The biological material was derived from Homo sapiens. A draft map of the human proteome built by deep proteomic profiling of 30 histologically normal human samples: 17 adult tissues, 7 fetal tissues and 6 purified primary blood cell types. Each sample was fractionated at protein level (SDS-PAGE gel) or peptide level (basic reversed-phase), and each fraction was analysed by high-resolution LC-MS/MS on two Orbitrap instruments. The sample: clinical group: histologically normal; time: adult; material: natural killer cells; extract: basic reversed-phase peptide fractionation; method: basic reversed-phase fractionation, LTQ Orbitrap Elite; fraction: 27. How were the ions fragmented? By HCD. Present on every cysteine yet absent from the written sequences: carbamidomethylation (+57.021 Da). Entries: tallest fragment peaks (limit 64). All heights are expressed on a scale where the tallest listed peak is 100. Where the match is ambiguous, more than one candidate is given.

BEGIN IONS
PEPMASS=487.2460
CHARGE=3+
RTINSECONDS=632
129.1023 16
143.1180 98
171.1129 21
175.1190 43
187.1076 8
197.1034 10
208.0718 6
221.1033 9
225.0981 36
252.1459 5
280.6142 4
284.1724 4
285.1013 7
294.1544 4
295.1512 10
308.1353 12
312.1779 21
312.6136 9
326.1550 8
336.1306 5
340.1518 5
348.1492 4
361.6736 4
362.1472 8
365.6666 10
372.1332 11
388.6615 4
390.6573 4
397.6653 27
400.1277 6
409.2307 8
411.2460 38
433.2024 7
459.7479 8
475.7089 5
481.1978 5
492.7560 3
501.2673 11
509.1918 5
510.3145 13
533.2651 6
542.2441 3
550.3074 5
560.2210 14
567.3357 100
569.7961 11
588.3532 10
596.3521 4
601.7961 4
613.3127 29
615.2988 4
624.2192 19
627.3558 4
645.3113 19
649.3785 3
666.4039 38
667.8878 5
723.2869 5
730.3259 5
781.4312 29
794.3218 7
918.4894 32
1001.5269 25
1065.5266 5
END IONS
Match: AVSHM[Oxidation]HDVGVVHR
Probability correct: 0.99
Chemical formula: C61H98N22O18S
Error: +0.8 ppm
Matched intensity: 79%
Protein's organism: Homo sapiens
Ion assignments: y5 567.3357, a2 143.1180, y1 175.1190, y6 666.4039, y3 411.2460, SH internal 225.0981, y8 918.4894, y7 781.4312, y11-CH4SO++ 613.3127, b7++ 397.6653, y9-CH4SO 1001.5269, b2 171.1129, y2 312.1779, y11++ 645.3113, y4 510.3145, y9-CH4SO++ 501.2673, y10-CH4SO++ 569.7961, SHM[Oxidation] internal 372.1332, y2-NH3 295.1512, SH-CO internal 197.1034, y8++ 459.7479, VS internal 187.1076, HM[Oxidation] internal 285.1013, b7 794.3218, y9++ 533.2651, M[Oxidation]HD internal 400.1277, SHM[Oxidation]H internal 509.1918, y9 1065.5266, b7-CH4SO 730.3259, b9++ 475.7089, y5-NH3 550.3074, b6++ 340.1518, y5++ 284.1724, y10++ 601.7961, b7-H2O++ 388.6615, b6-CH4SO 615.2988, y6-NH3 649.3785, b5 542.2441